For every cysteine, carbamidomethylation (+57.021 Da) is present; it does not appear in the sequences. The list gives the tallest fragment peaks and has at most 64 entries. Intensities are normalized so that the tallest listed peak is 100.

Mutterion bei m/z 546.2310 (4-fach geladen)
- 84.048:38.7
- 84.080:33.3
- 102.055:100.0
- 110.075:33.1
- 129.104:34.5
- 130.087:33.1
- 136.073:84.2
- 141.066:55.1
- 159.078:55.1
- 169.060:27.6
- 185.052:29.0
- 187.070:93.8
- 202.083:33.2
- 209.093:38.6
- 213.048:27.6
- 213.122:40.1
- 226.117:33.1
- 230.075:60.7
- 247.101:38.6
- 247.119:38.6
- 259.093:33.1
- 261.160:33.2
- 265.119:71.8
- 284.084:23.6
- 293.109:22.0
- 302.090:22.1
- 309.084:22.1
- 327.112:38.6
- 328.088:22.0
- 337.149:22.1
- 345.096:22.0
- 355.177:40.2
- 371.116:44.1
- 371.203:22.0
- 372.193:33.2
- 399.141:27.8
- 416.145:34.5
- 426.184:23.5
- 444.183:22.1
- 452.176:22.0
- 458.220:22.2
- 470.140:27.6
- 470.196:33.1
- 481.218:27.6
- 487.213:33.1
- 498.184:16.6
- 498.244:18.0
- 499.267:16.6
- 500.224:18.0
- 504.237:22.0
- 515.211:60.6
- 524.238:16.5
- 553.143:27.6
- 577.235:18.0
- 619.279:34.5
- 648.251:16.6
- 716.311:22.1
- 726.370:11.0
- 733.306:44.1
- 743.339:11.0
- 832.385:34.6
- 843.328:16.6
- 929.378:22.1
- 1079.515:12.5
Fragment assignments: {"261.160": "y2 +NK", "504.237": "y4 +DQ", "619.279": "y5 +D", "733.306": "y6 +N", "832.385": "y7 +V", "481.218": "y8^2 +E", "187.070": "b2 +AD", "416.145": "b4 +DN", "515.211": "b5 +V", "929.378": "b9", "129.104": "y1-H2O", "130.087": "y1-NH3", "371.203": "y3-H2O", "372.193": "y3-NH3", "487.213": "y4-NH3", "169.060": "b2-H2O", "284.084": "b3-H2O", "498.184": "b5-NH3", "159.078": "a2", "84.080": "imm. K-NH3", "102.055": "imm. E", "136.073": "imm. Y"}
Candidate: ADDNVVDAEYEEVNDDQNK - 99%
Mods: none
Error: -1.5 ppm
Backbone bonds with an ion: 10 of 18
Protein: Chaperone protein DnaK (dnaK, P17820)
Precursor neutral mass: 2180.895 Da
Stretches of unproven order: A1-D2, D3-N4, V6-E9, Y10-E11, D16-Q17, N18-K19

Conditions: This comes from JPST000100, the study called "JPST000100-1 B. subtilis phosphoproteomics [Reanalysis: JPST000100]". The sample originates from Bacillus subtilis. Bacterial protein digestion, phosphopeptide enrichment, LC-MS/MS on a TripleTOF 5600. The sample: extract: phosphopeptide enrichment. Proteolysis was carried out with trypsin. For these measurements the instrument was TripleTOF 5600.